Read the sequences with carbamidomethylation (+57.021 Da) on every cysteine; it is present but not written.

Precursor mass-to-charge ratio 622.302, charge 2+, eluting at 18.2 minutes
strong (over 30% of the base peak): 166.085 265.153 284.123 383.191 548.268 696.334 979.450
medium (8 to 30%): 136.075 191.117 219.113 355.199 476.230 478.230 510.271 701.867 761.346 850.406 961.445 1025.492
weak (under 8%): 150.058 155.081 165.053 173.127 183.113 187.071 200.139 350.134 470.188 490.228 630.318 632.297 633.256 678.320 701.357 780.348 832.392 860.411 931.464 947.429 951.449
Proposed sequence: FAKYGEPGEVF
Confidence in the match: 99%
Other contenders: none in contention
PTMs: none; Chemical formula: C60H82N12O17; Backbone bonds with an ion: 6 of 10; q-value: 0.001; Protein match: Splicing factor, proline- and glutamine-rich (Sfpq, Q8VIJ6); Organism: Mus musculus; Neutral mass: 1242.589 Da
Assignments:
| m/z | ion |
|---|---|
| 136.075 | imm Y |
| 155.081 | internal PG |
| 166.085 | y(1) |
| 187.071 | internal GE |
| 191.117 | a(2) |
| 200.139 | internal AK |
| 219.113 | b(2) |
| 265.153 | y(2) |
| 284.123 | internal GEP |
| 350.134 | internal YGE |
| 383.191 | internal PGEV |
| 478.230 | internal KYGE |
| 490.228 | b(9)^2 |
| 510.271 | b(4) |
| 548.268 | y(5) |
| 678.320 | b(6)-H2O |
| 696.334 | b(6) |
| 832.392 | b(8)-H2O |
| 850.406 | b(8) |
| 951.449 | a(9) |
| 961.445 | b(9)-H2O |
| 979.450 | b(9) |
| 1025.492 | y(9) |

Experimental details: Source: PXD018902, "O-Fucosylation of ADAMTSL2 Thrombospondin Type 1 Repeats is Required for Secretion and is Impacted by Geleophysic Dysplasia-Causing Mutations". Derived from Mus musculus. The study maps glycan modifications on the thrombospondin type 1 repeats of ADAMTSL2, including O-fucosylation, glucose-fucose elongation, C-mannosylation and N-glycosylation. Recombinant mouse ADAMTSL2 (wild type or the geleophysic dysplasia mutant S641L) was expressed in HEK293T cells, purified and digested with trypsin or chymotrypsin for glycopeptide mass spectrometry. The sample: strain: HEK293T (expression host); material: purified recombinant ADAMTSL2-Myc-6xHis protein. Protein cleavage by chymotrypsin. The instrument was Q Exactive, and the fragmentation method was HCD.